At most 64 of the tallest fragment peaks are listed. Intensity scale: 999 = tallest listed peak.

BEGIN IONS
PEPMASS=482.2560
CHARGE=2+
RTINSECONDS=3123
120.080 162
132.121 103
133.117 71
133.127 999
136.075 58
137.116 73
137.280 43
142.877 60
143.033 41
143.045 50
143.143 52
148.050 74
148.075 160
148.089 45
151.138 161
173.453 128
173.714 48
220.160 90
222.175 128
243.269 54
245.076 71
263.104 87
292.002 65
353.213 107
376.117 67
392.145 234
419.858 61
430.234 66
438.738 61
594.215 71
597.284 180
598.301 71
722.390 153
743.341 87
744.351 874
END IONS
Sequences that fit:
1) SK[Label:2H(4)]FEDMAK[Label:2H(4)] | 99%
PTMs: a SILAC label on K2 and a SILAC label on K8
Explained intensity: 63%
Backbone bonds with an ion: 6 of 7
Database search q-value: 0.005
Protein match: High mobility group protein B2 (HMGB2, P26583)
Residues: 58-65
Measured neutral mass: 962.497 Da
Stretches of unproven order: E4-D5
Ion assignments:
* 120.080 = imm(F)
* 133.127 = y1-H2O
* 151.138 = y1
* 220.160 = b2
* 222.175 = y2
* 353.213 = y3
* 376.117 = int EDM
* 392.145 = int FED
* 438.738 = y7^2
* 597.284 = y5
* 744.351 = y6

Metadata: Species: Homo sapiens. Conditions of this sample: strain: HEK293T; material: cells; extract: FLAG pull-down of PP7-tagged RNA. Proteolysis was carried out with trypsin. Acquisition details: instrument Orbitrap Fusion, fragmentation HCD.